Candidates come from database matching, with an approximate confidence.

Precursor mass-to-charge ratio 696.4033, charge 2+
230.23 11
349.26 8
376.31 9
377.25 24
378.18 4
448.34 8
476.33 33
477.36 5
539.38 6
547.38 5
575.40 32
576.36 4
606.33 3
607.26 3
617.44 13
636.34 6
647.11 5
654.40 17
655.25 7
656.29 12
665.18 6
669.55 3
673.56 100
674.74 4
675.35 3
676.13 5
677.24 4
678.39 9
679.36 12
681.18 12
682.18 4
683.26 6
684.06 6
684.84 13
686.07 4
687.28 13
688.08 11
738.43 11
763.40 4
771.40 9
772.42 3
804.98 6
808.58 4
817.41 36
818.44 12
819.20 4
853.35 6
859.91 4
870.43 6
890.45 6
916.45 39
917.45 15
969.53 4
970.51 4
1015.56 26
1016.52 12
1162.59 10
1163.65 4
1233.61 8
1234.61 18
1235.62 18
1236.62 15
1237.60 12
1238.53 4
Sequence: [TMT6plex]-FVVYS[Formyl]YK[TMT6plex]
Assignment confidence: fairly confident
Modifications: a TMT 6/10/11-plex tag on the N-terminus, formylation on S5 and a TMT 6/10/11-plex tag on K7 | Formula: C63[13C]8H104N10[15N]2O16 | Calculated mass: 1390.7902 Da | Precursor error: +1.3 ppm | Intensity explained: 45% | Neutral mass: 1390.792 Da
Assignments:
- y5, 916.45
- y4, 817.41
- b2, 476.33
- b3, 575.40
- y6, 1015.56
- b1, 377.25
- y3, 654.40
- y5 iso1, 917.45
- p-H2O++, 687.28
- y4 iso1, 818.44
- b4, 738.43
- y1, 376.31
- a2, 448.34
- a1, 349.26
- y3 iso1, 655.25
- b5, 853.35
- y2, 539.38
- y3-H2O, 636.34
- a3, 547.38
- b2 iso1, 477.36
- b3 iso1, 576.36
- b1 iso1, 378.18

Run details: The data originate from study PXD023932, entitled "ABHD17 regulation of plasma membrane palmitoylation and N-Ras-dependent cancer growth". Sample origin: Homo sapiens. The sample: strain: OCI-AML3; material: cells. Proteins were digested with trypsin. Precursor fragmentation: CID. Fragment tolerance: 0.5 m/z.